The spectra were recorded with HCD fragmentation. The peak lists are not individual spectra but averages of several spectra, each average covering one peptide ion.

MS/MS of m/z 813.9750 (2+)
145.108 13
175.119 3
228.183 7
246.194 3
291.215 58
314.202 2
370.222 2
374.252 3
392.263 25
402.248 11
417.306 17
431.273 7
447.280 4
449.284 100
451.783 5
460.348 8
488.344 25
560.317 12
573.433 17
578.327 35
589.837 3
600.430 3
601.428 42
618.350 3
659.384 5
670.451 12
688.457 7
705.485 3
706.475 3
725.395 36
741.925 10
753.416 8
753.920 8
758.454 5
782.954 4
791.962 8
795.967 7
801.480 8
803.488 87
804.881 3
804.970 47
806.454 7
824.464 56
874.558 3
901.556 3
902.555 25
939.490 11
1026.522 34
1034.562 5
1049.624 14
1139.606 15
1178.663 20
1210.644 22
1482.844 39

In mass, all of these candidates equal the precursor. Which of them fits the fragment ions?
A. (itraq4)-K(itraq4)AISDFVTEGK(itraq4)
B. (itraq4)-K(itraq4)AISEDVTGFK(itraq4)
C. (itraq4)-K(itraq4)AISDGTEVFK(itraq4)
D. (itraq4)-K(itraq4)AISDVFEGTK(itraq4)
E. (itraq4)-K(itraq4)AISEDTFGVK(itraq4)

Best fit: D

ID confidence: very strong
Labelled peaks: 291.215 (y1 +K(itraq4)); 392.263 (y2 +T); 449.284 (y3 +G); 578.327 (y4 +E); 725.395 (y5 +F); 824.464 (y6 +V); 939.490 (y7 +D); 1026.522 (y8 +S); 1139.606 (y9 +I); 1210.644 (y10 +A); 417.306 (b1 +(itraq4)-K(itraq4)); 488.344 (b2 +A); 601.428 (b3 +I); 688.457 (b4 +S); 803.488 (b5 +D); 402.248 (b5(2+)); 902.555 (b6 +V); 451.783 (b6(2+)); 1049.624 (b7 +F); 1178.663 (b8 +E); 589.837 (b8(2+)); 618.350 (b9(2+) +G); 374.252 (y2-H2O); 431.273 (y3-H2O); 560.317 (y4-H2O); 806.454 (y6-H2O); 670.451 (b4-H2O); 460.348 (a2); 573.433 (a3); 874.558 (a6); 804.970 (prec-H2O(2+)); 145.108 (whole tag)